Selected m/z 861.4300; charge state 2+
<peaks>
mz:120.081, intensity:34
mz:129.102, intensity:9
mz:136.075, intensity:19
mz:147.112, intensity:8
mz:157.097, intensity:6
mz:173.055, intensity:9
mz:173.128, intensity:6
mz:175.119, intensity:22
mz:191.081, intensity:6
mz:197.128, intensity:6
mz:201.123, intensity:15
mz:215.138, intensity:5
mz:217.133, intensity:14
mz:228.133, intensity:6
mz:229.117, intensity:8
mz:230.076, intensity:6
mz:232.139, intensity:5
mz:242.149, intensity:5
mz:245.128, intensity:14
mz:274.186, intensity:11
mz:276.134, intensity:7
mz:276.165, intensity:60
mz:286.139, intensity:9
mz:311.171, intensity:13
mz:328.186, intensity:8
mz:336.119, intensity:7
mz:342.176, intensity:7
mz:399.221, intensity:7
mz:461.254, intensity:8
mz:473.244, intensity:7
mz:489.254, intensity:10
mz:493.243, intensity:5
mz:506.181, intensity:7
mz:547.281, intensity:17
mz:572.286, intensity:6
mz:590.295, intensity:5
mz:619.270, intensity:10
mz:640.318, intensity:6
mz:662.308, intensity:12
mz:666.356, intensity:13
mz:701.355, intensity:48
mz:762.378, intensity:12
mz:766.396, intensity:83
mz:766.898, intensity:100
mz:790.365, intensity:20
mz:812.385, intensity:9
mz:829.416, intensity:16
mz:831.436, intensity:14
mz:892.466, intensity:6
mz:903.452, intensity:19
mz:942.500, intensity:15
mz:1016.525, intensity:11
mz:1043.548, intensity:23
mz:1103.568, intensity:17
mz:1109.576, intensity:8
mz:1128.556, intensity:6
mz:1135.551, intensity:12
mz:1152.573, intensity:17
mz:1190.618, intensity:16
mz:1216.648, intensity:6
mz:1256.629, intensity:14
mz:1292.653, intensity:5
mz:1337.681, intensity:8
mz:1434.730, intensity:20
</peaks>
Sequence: (carb)-FPPFFTLQPNVDTR
Assignment confidence: near certain
Molecular formula: C81H116N20O22
Calculated monoisotopic mass: 1720.8573 Da
Explained intensity: 51%
Protein: Vacuolar protein-sorting-associated protein 25 (VPS25, Q9BRG1)
Taxon: Homo sapiens
Observed mass: 1720.845 Da
Order not shown by the fragments: P9-D12
Labelled peaks: imm F = 120.081; y1 = 175.119; b1 = 191.081; y2 = 276.165; internal PNV = 311.171; internal PFFT = 493.243; internal PPFFT = 590.295; y6 = 701.355; y13++ = 766.396; y13++ 13C = 766.898; y7-NH3 = 812.385; y7 = 829.416; y8 = 942.500; y9 = 1043.548; y10 = 1190.618; y11 = 1337.681; y12 = 1434.730

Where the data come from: Source species: Homo sapiens. Recorded for this sample: run type: fraction series; strain: HEK293; material: cells; dose: 250 µg peptide; fraction: 01. Protease for the digest: trypsin. The method of fragmentation was HCD.